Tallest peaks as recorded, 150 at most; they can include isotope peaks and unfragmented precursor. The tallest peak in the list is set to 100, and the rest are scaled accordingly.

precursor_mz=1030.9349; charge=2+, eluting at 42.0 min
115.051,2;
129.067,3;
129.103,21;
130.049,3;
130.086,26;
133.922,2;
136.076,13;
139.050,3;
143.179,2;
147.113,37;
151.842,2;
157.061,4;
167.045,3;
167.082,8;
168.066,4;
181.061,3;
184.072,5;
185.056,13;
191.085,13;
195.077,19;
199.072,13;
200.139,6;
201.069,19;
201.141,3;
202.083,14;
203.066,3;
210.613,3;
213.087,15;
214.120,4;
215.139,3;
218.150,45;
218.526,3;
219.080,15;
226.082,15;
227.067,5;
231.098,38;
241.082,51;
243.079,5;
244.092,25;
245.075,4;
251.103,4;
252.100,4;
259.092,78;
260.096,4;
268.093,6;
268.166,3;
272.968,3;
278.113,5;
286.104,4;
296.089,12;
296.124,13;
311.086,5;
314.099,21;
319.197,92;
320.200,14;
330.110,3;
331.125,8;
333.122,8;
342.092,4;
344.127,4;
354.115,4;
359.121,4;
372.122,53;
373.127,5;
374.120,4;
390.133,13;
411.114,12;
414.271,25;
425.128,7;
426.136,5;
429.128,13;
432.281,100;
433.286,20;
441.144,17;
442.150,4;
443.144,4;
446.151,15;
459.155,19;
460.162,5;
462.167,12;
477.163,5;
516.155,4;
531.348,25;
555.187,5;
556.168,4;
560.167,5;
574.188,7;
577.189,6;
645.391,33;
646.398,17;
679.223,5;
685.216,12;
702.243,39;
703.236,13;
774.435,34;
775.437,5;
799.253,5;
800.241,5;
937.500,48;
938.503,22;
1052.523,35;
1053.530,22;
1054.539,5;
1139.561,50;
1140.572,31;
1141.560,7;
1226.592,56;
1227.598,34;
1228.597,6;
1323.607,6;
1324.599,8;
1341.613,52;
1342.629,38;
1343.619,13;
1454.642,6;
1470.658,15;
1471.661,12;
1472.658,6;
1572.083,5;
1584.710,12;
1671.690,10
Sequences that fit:
#1 EEMSNEDSSDYENVLTAK 0.99
PTMs: none
Formula: C83H129N21O38S
Theoretical neutral mass: 2059.8528 Da
Backbone bonds with an ion: 16 of 17
Source protein: Lymphocyte transmembrane adapter 1 (LAX1, Q8IWV1)
Residues the ladder does not order: none
Fragment annotation: y_4 (432.28) | y_3 (319.20) | b_2 (259.09) | y_11 (1226.59) | b_3-H2O (372.12) | y_12 (1341.61) | b_2-H2O (241.08) | y_10 (1139.56) | y_8 (937.50) | y_2 (218.15) | b_6-H2O (702.24) | a_2 (231.10) | y_1 (147.11) | y_9 (1052.52) | y_11 iso1 (1227.60) | y_7 (774.44) | y_6 (645.39) | y_10 iso1 (1140.57) | y_1-NH3 (130.09) | y_5 (531.35) | NE internal (244.09) | y_4-H2O (414.27) | y_9 iso1 (1053.53) | y_8 iso1 (938.50) | y_1-H2O (129.10) | y_4 iso1 (433.29) | b_4-H2O (459.16) | MS-H2O internal (201.07) | y_6 iso1 (646.40) | y_13 (1470.66) | MS internal (219.08) | NE-H2O internal (226.08) | SNED internal (446.15) | y_3 iso1 (320.20) | SN internal (202.08) | imm(Y) (136.08) | DS-H2O internal (185.06) | b_3 (390.13) | MS-CO internal (191.09) | y_13 iso1 (1471.66) | y_14 (1584.71) | EMSN internal (462.17) | MSN internal (333.12) | SNE internal (331.13) | y_12-NH3 (1324.60) | y_11 iso2 (1228.60) | y_13 iso2 (1472.66) | y_12-H2O (1323.61) | y_2-H2O (200.14) | ED-H2O internal (227.07) | y_7 iso1 (775.44) | SN-H2O internal (184.07) | b_3-H2O iso1 (373.13) | y_9 iso2 (1054.54) | b_4-H2O iso1 (460.16) | b_4 (477.16) | NV internal (214.12) | ED internal (245.08) | NED internal (359.12) | b_2 iso1 (260.10) | DS internal (203.07) | LT internal (215.14)

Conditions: Sample source (organism): Homo sapiens. Proteins were subjected to digestion with trypsin. Fragment ions were generated by HCD.